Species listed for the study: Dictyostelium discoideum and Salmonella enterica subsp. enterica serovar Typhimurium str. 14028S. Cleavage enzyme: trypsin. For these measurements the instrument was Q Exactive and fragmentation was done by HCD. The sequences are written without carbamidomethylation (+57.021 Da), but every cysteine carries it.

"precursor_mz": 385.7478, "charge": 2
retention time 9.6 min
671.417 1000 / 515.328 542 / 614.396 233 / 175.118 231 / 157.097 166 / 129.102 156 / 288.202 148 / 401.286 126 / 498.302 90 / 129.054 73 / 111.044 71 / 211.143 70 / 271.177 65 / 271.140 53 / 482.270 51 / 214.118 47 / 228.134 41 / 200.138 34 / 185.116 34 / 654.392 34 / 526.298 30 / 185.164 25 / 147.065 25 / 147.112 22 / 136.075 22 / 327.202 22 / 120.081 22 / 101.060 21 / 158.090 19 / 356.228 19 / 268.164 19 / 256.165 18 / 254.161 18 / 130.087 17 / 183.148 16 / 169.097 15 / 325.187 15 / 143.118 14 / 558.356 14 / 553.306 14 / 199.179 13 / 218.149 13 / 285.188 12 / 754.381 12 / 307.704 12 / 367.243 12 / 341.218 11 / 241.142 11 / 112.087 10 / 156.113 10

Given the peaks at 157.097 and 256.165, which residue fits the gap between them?
The spacing of 99.068 matches valine (V), whose residue mass is 99.068.

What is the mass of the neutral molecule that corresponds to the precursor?
The value is 769.481 Da, the product of (m/z − 1.00728) and 2.

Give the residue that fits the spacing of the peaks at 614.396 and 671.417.
The observed gap, 57.021, agrees with the residue mass of glycine (G), 57.021.

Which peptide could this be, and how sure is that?
  VGVNIIR	0.99

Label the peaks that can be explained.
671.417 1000 y6 / 515.328 542 y4 / 614.396 233 y5 / 175.118 231 y1 / 157.097 166 b2 / 129.102 156 a2 / 288.202 148 y2 / 401.286 126 y3 / 498.302 90 y4-NH3 / 129.054 73 unknown / 111.044 71 unknown / 211.143 70 unknown / 271.177 65 y2-NH3 / 271.140 53 internal GVN / 482.270 51 unknown / 214.118 47 internal VN / 228.134 41 internal NI / 200.138 34 internal NI-CO / 185.116 34 unknown / 654.392 34 y6-NH3 / 526.298 30 unknown / 185.164 25 unknown / 147.065 25 unknown / 147.112 22 unknown / 136.075 22 unknown / 327.202 22 internal VNI / 120.081 22 unknown / 101.060 21 unknown / 158.090 19 y1-NH3 / 356.228 19 unknown / 268.164 19 unknown / 256.165 18 b3 / 254.161 18 unknown / 130.087 17 unknown / 183.148 16 unknown / 169.097 15 unknown / 325.187 15 unknown / 143.118 14 unknown / 558.356 14 unknown / 553.306 14 unknown / 199.179 13 unknown / 218.149 13 unknown / 285.188 12 unknown / 754.381 12 unknown / 307.704 12 y5²⁺ / 367.243 12 unknown / 341.218 11 internal NII / 241.142 11 unknown / 112.087 10 imm R-NH3 / 156.113 10 unknown

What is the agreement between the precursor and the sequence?
The error is 0.0 ppm, given a calculated m/z of 385.7478.

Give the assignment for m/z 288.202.
At m/z 288.202 the ion is y2, which denotes the last 2 residues (IR), charge 1+.

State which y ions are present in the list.
y1, y2, y3, y4, y5 and y6.

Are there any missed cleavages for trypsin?
Zero missed sites.